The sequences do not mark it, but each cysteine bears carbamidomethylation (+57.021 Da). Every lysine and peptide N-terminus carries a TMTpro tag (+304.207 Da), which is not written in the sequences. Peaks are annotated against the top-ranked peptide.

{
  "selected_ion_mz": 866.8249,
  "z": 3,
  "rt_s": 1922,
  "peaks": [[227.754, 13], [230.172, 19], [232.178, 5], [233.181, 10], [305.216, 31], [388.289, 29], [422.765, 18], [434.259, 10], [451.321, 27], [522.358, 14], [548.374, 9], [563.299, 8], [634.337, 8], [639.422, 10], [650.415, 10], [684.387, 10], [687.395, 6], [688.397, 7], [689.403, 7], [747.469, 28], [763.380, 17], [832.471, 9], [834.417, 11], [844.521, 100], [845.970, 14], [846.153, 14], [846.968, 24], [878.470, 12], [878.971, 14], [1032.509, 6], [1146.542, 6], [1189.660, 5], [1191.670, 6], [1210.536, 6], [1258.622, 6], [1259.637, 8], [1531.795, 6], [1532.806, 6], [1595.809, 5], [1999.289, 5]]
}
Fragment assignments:
451.321 → y1 +K
522.358 → y2 +A
650.415 → y3 +Q
747.469 → y4 +P
844.521 → y5 +P
422.765 → y5^2
434.259 → b1 +E
563.299 → b2 +E
634.337 → b3 +A
763.380 → b4 +E
834.417 → b5 +A
1258.622 → b9-CH4SO
305.216 → intact tag
1259.637 → b9-CH4SO 13C
Leading candidate: EEAEAM(+15.99)NNLKPPQAK [very likely, 90%]
Elemental formula: C94[13C]21H191N23[15N]6O35S; Theoretical neutral mass: 2597.4305 Da; Matched intensity: 53%; Bonds covered: 10 of 14; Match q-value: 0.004; Source protein: Ashwin (C2orf49, Q9BVC5); Organism: Homo sapiens; Neutral mass: 2597.453 Da

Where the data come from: The sample comes from Homo sapiens. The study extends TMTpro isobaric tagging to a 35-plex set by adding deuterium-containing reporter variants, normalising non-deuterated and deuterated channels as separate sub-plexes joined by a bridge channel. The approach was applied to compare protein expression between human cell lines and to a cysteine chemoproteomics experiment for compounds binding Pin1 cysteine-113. The sample was digested using trypsin. Fragmentation technique: HCD.